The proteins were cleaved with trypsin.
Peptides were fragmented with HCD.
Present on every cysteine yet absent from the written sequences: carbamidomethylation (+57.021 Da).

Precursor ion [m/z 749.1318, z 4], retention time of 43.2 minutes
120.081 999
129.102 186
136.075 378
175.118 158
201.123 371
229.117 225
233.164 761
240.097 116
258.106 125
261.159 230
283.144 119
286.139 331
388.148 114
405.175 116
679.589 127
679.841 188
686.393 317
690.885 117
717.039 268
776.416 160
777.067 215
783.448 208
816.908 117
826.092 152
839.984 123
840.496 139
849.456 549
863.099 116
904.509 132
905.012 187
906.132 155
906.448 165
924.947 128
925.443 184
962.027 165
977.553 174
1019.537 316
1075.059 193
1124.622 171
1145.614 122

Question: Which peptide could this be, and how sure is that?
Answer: FLQEFYQDDELGKKQFKYGNQLVR, 99%

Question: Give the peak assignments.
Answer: 120.08 imm. F, 136.08 imm. Y, 175.12 y1, 233.16 a2, 240.10 int QE-H2O, 258.11 int QE, 261.16 b2, 405.18 int QEF, 686.39 y6, 690.89 y11^2, 777.07 y19^3, 783.45 y13^2, 826.09 y20^3, 839.98 y14^2, 849.46 y7, 904.51 y15^2, 905.01 y15^2 iso1, 962.03 y16^2, 977.55 y8, 1019.54 y17^2, 1075.06 y18-NH3^2, 1124.62 y9

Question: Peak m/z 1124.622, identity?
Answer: For m/z 1124.622, the assignment is y9: the last 9 residues (FKYGNQLVR), charge 1+.

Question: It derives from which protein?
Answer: DNA replication licensing factor MCM7 (MCM7, P33993), residues 16 to 39.

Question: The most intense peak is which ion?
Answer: The peak at m/z 120.081 comes from imm. F, that is, the immonium ion of phenylalanine.

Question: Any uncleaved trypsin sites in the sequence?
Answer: Missed after K13, K14 and K17; count 3.